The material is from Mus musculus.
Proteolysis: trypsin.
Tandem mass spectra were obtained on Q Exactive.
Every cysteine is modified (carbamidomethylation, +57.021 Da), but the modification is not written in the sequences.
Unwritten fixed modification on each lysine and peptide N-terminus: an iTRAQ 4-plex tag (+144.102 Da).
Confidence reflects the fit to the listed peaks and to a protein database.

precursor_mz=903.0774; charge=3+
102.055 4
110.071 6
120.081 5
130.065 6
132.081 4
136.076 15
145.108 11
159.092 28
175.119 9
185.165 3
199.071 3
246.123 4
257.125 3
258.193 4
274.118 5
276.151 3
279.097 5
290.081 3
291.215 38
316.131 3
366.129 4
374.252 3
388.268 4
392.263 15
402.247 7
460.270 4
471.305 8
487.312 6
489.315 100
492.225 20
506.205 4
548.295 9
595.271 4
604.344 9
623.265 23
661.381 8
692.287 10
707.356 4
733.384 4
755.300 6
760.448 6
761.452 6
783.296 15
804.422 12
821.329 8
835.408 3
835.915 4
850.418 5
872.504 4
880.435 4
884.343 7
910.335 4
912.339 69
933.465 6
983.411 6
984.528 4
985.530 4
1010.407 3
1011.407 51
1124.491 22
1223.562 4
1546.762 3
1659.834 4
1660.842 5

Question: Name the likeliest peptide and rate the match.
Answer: MSEMCEVLVYDSWEAEDPTK
Match confidence: very high

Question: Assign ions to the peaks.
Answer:
m/z 102.055: imm E
m/z 136.076: imm Y
m/z 145.108: cleaved tag
m/z 159.092: imm W
m/z 246.123: int. SW-CO
m/z 274.118: int. SW
m/z 276.151: b1
m/z 279.097: int. YD
m/z 290.081: int. CE
m/z 291.215: y1
m/z 316.131: int. WE
m/z 366.129: int. YDS
m/z 374.252: y2-H2O
m/z 392.263: y2
m/z 471.305: y3-H2O
m/z 489.315: y3
m/z 492.225: b3
m/z 595.271: a4
m/z 604.344: y4
m/z 623.265: b4
m/z 733.384: y5
m/z 755.300: a5
m/z 783.296: b5
m/z 804.422: y6
m/z 884.343: a6
m/z 912.339: b6
m/z 933.465: y7
m/z 983.411: a7
m/z 1011.407: b7
m/z 1124.491: b8
m/z 1223.562: b9

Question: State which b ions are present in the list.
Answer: b1, b3, b4, b5, b6, b7, b8 and b9.

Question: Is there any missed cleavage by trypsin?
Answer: None were missed.

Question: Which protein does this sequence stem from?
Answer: NADH dehydrogenase [ubiquinone] 1 alpha subcomplex subunit 10, mitochondrial (Ndufa10, Q99LC3), residues 249 to 268.